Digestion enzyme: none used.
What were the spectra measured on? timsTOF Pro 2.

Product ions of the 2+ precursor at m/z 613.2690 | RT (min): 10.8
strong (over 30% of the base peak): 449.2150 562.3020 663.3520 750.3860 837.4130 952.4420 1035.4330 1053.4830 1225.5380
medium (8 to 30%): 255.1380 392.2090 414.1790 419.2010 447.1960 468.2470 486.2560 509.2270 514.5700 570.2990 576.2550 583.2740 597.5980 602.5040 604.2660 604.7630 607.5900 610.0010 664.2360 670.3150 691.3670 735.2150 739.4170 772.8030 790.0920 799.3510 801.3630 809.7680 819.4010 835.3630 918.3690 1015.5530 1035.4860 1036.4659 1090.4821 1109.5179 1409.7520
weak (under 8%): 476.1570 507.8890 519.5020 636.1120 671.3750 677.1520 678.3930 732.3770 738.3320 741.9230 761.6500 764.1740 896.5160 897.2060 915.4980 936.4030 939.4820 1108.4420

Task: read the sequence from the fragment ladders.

For precursor m/z 613.2690 and charge 2+: neutral mass 1224.523 Da.

y ladder (C-terminus first), start = water + proton (19.018):
y2 255.1380: +236.1202 = possibly H + V
y3 392.2090: +137.0710 = H
y4 449.2150: +57.0060 = G
y5 562.3020: +113.0870 = L/I
y6 663.3520: +101.0500 = T
y7 750.3860: +87.0340 = S
y8 837.4130: +87.0270 = S
y9 952.4420: +115.0290 = D
y10 1053.4830: +101.0410 = T
The last y ion falls 172.05 short of MH+, which corresponds to possibly D + G

b ladder, read from the N-terminal end, beginning with a proton (1.007):
b(n) 476.1570: +475.1497 = an open gap
b(n) 664.2360: +188.0790 = possibly G + M, or S + T
b(n) 1108.4420: +444.2060 = an open gap
Delta (MH+ - H2O - last b): 99.08 = V

Joining the ladders at b 1108.4420 and y 255.1380: 137.04 = H

What the steps support is {172.05}TDSSTLGHHV; they leave the rest open. L is written for L/I.

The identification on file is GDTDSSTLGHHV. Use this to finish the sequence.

172.05: GD, 172.048 by calculation
The peptide's calculated mass is 1224.537 Da.

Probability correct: 0.99
Peaks accounted for: 255.1380 (y2) | 392.2090 (y3) | 419.2010 (y8++) | 449.2150 (y4) | 476.1570 (b5) | 562.3020 (y5) | 604.2660 (p-H2O++) | 604.7630 (p-NH3++) | 663.3520 (y6) | 664.2360 (b7) | 732.3770 (y7-H2O) | 750.3860 (y7) | 819.4010 (y8-H2O) | 837.4130 (y8) | 952.4420 (y9) | 1035.4860 (y10-H2O) | 1053.4830 (y10) | 1108.4420 (b11) | 1225.5380 (p)